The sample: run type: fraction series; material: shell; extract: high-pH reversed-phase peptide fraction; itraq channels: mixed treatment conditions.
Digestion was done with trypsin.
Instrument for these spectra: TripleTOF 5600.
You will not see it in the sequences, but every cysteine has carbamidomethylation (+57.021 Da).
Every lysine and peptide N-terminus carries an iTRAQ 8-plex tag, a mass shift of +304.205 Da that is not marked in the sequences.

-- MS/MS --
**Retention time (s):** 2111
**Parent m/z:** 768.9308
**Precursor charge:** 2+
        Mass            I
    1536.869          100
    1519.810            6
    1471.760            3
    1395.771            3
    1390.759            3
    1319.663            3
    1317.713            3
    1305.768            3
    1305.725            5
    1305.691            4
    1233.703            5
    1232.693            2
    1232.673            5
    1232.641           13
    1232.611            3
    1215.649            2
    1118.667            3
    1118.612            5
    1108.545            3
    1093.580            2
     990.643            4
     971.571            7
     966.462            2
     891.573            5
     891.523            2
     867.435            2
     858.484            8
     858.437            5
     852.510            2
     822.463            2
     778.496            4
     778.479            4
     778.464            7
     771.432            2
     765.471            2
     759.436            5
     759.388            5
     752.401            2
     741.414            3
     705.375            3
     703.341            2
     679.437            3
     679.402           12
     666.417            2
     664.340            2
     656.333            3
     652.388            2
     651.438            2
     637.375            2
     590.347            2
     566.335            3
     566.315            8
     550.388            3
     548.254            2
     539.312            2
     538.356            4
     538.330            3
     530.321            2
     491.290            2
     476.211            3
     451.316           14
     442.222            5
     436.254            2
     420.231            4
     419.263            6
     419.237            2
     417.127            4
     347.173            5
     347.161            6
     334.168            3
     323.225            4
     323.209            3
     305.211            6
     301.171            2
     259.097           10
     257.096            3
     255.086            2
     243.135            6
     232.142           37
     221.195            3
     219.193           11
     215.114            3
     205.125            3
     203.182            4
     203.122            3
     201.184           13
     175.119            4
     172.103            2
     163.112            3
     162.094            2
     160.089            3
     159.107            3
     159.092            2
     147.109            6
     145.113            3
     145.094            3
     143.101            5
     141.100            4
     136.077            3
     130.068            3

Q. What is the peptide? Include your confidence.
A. NFLVLVAEN[Deamidated]GR [high, 99%]

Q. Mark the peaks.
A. 175.119 y1 | 215.114 y2-NH3 | 232.142 y2 | 305.211 tag ion | 347.173 y3 | 419.263 b1 | 476.211 y4 | 538.330 a2 | 566.315 b2 | 679.402 b3 | 759.388 y7 | 778.479 b4 | 858.484 y8 | 891.573 b5 | 971.571 y9 | 990.643 b6 | 1118.612 y10 | 1305.725 b9 | 1536.869 precursor

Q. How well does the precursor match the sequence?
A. The m/z calculates to 768.9380, so the error is -9.4 ppm.

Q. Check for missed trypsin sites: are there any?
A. Missed sites: 0.

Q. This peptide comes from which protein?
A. ATP synthase subunit O (Ahy_B08g091148, A0A444Y1J4), residues 134 to 144; the same sequence is also encoded elsewhere (other genes: 1).